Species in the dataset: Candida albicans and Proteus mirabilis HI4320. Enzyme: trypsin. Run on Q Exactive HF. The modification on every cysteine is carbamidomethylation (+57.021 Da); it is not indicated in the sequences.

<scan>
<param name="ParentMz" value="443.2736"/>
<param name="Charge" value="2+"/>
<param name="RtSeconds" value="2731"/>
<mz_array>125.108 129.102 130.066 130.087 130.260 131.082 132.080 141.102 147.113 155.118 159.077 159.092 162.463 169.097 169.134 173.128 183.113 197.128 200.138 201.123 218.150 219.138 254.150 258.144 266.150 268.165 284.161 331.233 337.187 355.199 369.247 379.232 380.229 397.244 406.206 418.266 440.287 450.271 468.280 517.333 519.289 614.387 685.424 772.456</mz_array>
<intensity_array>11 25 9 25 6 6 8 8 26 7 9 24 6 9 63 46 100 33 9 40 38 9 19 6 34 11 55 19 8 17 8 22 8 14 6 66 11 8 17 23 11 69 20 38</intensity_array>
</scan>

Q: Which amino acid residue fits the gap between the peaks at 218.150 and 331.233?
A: The gap equals 113.083 and corresponds to leucine or isoleucine (L/I), which has a residue mass of 113.084.

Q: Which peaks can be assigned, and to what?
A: 129.102 [y1-H2O] | 130.087 [y1-NH3] | 131.082 [internal SA-CO] | 141.102 [internal AP-CO] | 147.113 [y1] | 159.077 [internal SA] | 169.097 [internal AP] | 169.134 [internal PV-CO] | 173.128 [a2] | 183.113 [b2-H2O] | 197.128 [internal PV] | 200.138 [y2-H2O] | 201.123 [b2] | 218.150 [y2] | 254.150 [b3-H2O] | 266.150 [internal PVS-H2O] | 268.165 [internal APV] | 284.161 [internal PVS] | 331.233 [y3] | 355.199 [internal SAPV] | 397.244 [internal PVSL] | 418.266 [y4] | 440.287 [a5] | 450.271 [b5-H2O] | 468.280 [b5] | 517.333 [y5] | 614.387 [y6] | 685.424 [y7] | 772.456 [y8]

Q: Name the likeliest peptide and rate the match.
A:
  LSAPVSLAK | very high, 99%

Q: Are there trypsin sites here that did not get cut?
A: Missed sites: 0.

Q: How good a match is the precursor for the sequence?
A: Error in ppm: -0.5 (calculated m/z 443.2738).

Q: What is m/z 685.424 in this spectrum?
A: The peak at m/z 685.424 is the ion y7, which here means the last 7 residues (APVSLAK), charge 1+.

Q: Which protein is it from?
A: Phosphoglycerate kinase (pgk, B4EUH8, Proteus mirabilis), residues 85 to 93.